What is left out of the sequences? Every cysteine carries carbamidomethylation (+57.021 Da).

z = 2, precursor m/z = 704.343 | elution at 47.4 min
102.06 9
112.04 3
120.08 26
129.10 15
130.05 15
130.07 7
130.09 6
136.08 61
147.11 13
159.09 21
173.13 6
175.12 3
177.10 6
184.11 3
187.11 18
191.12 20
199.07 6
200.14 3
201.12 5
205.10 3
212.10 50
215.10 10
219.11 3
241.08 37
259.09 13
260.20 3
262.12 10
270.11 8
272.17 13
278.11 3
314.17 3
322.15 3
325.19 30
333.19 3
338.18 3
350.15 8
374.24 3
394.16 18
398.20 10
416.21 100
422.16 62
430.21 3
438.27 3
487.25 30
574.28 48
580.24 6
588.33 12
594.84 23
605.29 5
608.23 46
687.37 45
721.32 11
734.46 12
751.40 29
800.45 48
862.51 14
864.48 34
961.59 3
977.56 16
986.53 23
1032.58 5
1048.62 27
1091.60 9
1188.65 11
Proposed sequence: (+42.01)-SEYWLISAPGDK
Chance of being right: 80%
Could also be: (+42.01)-SEYWIISAPGDK - 15%
Precursor neutral mass: 1406.671 Da
Fragment assignments under the best match:
147.11: y1
416.21: y4
487.25: y5
574.28: y6
687.37: y7
800.45: y8
986.53: y9
130.05: b1
259.09: b2
422.16: b3
608.23: b4
721.32: b5
129.10: y1-18
130.09: y1-17
398.20: y4-18
241.08: b2-18
102.06: a1
394.16: a3
580.24: a4
173.13: internal IS-28
201.12: internal IS
270.11: internal PGD
322.15: internal YW-28
350.15: internal YW
136.08: immonium Y
159.09: immonium W
Likely co-fragmented peptide: GFGVSVQGIIIYR, charge 2, m/z 704.90; its peaks: y1 175.12, b2 205.10, b3 262.12, y2 338.18, y7 862.51, y8 961.59, y9 1048.62

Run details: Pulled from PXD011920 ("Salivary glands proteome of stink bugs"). Sample conditions: material: salivary glands (mature females); extract: soluble protein, trypsin digest. The proteins had been digested by trypsin. Acquisition instrument: Q Exactive Plus.